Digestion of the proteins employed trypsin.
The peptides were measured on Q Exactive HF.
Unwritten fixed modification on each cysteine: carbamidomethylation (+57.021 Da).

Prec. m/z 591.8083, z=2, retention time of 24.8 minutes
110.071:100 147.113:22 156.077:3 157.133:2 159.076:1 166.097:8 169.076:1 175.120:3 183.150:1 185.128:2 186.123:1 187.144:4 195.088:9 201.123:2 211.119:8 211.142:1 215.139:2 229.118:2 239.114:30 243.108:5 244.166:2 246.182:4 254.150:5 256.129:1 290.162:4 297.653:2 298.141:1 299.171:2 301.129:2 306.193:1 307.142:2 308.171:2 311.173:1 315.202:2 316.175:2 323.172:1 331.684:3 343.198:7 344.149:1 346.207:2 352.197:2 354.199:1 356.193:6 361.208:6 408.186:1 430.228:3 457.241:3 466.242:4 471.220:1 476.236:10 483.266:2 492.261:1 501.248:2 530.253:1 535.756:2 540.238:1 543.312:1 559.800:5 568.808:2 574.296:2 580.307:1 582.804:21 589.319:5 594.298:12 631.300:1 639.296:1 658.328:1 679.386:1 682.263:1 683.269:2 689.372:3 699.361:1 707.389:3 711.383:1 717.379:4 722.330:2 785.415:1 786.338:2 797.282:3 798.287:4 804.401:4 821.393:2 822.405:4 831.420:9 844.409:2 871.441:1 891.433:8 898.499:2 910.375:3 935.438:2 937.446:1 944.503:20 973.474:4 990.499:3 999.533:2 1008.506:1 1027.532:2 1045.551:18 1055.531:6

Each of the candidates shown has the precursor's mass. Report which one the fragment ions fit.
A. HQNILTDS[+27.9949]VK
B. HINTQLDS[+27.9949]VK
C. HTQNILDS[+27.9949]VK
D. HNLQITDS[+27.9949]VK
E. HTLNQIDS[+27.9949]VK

Option E, HTLNQIDS[+27.9949]VK.

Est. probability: 90%
Fragment annotation: y1+ 147.113 | y2+ 246.182 | y3+ 361.208 | y4+ 476.236 | y5+ 589.319 | y6+ 717.379 | y7+ 831.420 | y8+ 944.503 | y9+ 1045.551 | b2+ 239.114 | b3+ 352.197 | b4+ 466.242 | b5+ 594.298 | b5++ 297.653 | b6+ 707.389 | b6++ 354.199 | b7+ 822.405 | b8+ 937.446 | y3-H2O+ 343.198 | y6-H2O+ 699.361 | y9-H2O+ 1027.532 | b6-H2O+ 689.372 | b7-H2O+ 804.401 | a2+ 211.119 | a6+ 679.386 | parent-H2O++ 582.804 | internal TL-CO 187.144 | internal ID-CO 201.123 | internal TL 215.139 | internal ID 229.118 | internal NQ 243.108 | internal LNQ 356.193 | internal TLNQ 457.241 | internal NQID 471.220 | imm H 110.071